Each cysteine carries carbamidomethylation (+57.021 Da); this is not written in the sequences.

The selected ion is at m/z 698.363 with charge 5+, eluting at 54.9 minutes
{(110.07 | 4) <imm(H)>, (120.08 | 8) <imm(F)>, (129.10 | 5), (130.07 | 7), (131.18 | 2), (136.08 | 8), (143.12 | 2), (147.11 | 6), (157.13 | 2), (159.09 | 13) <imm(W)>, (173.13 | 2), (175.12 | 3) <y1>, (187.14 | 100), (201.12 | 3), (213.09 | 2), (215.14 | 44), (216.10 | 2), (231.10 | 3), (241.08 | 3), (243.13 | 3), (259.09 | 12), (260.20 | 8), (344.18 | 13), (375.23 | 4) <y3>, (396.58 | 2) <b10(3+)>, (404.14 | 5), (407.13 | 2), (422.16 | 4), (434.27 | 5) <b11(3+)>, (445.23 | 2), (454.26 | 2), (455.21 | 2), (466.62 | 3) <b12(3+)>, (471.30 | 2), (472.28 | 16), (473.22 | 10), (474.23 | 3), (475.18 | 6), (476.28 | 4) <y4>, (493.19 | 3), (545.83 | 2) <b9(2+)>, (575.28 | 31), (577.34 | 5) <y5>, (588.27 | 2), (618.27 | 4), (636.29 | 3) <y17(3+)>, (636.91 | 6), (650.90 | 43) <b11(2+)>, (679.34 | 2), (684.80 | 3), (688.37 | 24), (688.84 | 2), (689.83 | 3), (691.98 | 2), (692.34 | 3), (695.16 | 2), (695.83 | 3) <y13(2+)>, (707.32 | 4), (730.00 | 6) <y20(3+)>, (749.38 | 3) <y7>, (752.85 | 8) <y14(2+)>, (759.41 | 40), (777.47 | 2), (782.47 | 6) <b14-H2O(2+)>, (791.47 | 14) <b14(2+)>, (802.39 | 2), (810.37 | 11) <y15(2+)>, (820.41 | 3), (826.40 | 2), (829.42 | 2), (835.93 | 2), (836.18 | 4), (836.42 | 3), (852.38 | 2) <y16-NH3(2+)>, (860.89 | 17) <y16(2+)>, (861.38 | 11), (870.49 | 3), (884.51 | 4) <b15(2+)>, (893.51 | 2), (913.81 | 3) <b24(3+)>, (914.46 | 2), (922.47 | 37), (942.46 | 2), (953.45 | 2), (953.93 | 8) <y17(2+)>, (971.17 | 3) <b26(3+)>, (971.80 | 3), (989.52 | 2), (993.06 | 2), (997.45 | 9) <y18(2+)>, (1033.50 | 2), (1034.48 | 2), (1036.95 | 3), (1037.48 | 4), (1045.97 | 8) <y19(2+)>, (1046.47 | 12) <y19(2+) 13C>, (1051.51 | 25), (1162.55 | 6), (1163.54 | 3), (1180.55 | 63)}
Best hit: FHRPIGLRIPLPPSWTDNPRDSGEGDTTSLR (near certain, 99%)
PTMs: none; Theoretical neutral mass: 3486.7756 Da; Share of listed intensity explained: 26%; Bond coverage: 15 of 30; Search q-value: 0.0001; Observed mass: 3486.779 Da; Order not fixed by the main ion series: F1-I9, P19-E24, G25-D26, S29-L30

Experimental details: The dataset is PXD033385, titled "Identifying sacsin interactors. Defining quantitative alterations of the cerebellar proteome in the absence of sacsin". Species in the dataset: Homo sapiens and Mus musculus. Sample conditions: strain: C57BL/6; material: cerebellum; genotype: Sacs knockout; extract: whole tissue lysate (8 M urea); method: Orbitrap Exploris 480. enzyme=trypsin. Precursors were fragmented using HCD.